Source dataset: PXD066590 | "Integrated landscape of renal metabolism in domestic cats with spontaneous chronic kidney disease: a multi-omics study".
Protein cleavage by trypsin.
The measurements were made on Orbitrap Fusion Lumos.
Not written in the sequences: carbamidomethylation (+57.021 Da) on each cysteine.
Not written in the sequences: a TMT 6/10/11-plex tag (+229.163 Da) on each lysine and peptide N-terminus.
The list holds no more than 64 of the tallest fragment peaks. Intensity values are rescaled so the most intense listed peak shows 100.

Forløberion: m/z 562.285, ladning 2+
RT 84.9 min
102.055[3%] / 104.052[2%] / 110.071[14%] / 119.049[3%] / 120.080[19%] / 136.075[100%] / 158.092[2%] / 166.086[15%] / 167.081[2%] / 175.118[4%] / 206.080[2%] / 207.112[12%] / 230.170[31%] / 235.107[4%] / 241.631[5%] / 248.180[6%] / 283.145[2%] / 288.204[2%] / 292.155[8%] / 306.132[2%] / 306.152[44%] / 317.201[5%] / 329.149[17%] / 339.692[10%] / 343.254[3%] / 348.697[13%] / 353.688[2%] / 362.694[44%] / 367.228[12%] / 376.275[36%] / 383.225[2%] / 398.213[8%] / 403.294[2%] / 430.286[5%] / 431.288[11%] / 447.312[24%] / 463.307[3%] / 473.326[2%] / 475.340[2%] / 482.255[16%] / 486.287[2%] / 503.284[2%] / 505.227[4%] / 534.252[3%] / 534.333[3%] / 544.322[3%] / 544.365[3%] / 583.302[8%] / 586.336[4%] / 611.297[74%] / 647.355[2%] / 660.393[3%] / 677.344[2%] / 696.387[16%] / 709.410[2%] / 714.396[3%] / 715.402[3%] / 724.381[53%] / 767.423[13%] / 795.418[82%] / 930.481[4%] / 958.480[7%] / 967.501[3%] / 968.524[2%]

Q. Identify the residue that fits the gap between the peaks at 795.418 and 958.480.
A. A residue mass of 163.063, that of tyrosine (Y), matches the observed gap of 163.062.

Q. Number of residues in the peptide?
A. 7 residues in total.

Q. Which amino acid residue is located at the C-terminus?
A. Phenylalanine, symbol F.

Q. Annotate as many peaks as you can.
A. 166.086 (y1); 329.149 (y2); 367.228 (b1); 482.255 (b2); 611.297 (b3); 724.381 (b4); 362.694 (b4(2+)); 795.418 (b5); 398.213 (b5(2+)); 958.480 (b6); 353.688 (b4-H2O(2+)); 583.302 (a3); 696.387 (a4); 767.423 (a5); 930.481 (a6); 207.112 (AY-CO internal); 235.107 (AY internal); 102.055 (imm. E); 110.071 (imm. H); 120.080 (imm. F); 136.075 (imm. Y); 230.170 (cleaved tag)

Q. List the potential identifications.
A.
1) HDELAYF (very high)

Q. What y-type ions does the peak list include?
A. y1 and y2.

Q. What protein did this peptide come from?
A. Cystatin domain-containing protein (A0ABI7ZNN2), residues 97 to 103.

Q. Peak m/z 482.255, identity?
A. For m/z 482.255, the assignment is b2: the first 2 residues (HD), charge 1+.

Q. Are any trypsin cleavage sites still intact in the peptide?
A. None were missed.